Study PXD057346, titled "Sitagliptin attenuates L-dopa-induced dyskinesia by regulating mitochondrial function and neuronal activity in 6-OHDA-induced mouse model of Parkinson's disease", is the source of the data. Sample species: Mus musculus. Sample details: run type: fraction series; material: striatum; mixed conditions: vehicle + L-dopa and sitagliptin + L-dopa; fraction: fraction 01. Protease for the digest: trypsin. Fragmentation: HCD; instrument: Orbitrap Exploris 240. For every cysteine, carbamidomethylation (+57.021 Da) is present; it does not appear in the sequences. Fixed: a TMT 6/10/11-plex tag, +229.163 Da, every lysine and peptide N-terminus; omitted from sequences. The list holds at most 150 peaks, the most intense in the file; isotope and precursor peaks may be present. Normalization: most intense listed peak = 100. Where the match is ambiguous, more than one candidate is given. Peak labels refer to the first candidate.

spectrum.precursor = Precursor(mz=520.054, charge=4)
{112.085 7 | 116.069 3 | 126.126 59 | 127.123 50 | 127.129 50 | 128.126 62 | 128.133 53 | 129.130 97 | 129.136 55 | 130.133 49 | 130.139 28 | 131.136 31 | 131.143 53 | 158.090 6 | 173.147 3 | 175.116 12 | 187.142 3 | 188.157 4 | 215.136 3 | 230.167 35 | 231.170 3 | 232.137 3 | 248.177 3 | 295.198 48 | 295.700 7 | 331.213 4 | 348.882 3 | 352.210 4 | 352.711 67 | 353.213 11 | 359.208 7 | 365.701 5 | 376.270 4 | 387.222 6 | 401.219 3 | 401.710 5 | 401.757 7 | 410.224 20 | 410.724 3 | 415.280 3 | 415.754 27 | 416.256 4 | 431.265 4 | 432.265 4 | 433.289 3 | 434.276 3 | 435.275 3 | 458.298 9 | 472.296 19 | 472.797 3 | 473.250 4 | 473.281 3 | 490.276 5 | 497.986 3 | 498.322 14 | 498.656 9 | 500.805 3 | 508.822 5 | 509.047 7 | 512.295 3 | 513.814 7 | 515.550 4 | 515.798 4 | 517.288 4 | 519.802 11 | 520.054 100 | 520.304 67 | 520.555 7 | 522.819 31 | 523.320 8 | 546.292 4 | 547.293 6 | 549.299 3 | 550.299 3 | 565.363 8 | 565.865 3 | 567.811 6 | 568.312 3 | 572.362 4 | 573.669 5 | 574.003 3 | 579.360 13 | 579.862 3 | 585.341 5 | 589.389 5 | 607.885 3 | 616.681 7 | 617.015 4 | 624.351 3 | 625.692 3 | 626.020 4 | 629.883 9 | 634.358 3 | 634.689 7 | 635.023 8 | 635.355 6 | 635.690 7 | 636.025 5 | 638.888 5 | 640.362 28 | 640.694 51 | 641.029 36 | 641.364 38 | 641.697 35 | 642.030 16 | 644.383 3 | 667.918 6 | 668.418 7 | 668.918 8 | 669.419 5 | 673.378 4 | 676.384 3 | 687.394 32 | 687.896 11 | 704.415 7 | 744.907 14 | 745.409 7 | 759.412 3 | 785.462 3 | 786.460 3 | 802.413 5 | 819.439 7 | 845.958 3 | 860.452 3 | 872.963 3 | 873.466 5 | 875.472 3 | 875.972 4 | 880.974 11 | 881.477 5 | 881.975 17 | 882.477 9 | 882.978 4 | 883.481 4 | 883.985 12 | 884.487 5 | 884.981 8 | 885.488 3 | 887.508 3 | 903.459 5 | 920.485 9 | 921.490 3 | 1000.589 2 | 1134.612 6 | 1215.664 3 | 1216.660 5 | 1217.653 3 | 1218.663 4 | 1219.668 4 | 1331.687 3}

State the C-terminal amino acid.
Arginine, i.e. R.

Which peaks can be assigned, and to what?
112.085 imm R-NH3 | 126.126 reporter | 127.123 reporter | 127.129 reporter | 128.126 reporter | 128.133 reporter | 129.130 reporter | 129.136 reporter | 130.133 reporter | 130.139 reporter | 131.136 reporter | 131.143 reporter | 158.090 y1-NH3 | 175.116 y1 | 187.142 internal IT-CO | 215.136 internal IT | 230.167 intact tag | 231.170 intact tag 13C | 232.137 y2 | 295.198 y3^2+ | 295.700 y3^2+ 13C | 331.213 a1 | 352.711 y4^2+ | 353.213 y4^2+ 13C | 359.208 b1 | 401.219 y5-H2O^2+ | 401.710 y5-NH3^2+ | 410.224 y5^2+ | 410.724 y5^2+ 13C | 415.280 internal KG | 415.754 b3^2+ | 416.256 b3^2+ 13C | 472.296 b4^2+ | 472.797 b4^2+ 13C | 473.250 b2 | 513.814 b5-H2O^2+ | 515.550 p-H2O^4+ | 515.798 p-NH3^4+ | 517.288 y7^2+ | 520.054 p^4+ | 520.304 p^4+ 13C | 520.555 p^4+ 13C2 | 522.819 b5^2+ | 523.320 b5^2+ 13C | 567.811 y8^2+ | 568.312 y8^2+ 13C | 572.362 y3-NH3 | 573.669 y11^3+ | 574.003 y11^3+ 13C | 579.360 b6^2+ | 579.862 b6^2+ 13C | 589.389 y3 | 624.351 y9^2+ | 629.883 b7^2+ | 687.394 b8^2+ | 687.896 b8^2+ 13C | 704.415 y4 | 744.907 b9^2+ | 745.409 b9^2+ 13C | 802.413 y5-NH3 | 819.439 y5 | 903.459 y6-NH3 | 920.485 y6 | 921.490 y6 13C | 1134.612 y8

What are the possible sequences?
ENKITITN(+0.98)DKGR [99%]

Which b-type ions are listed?
b1, b2, b3, b4, b5, b6, b7, b8 and b9.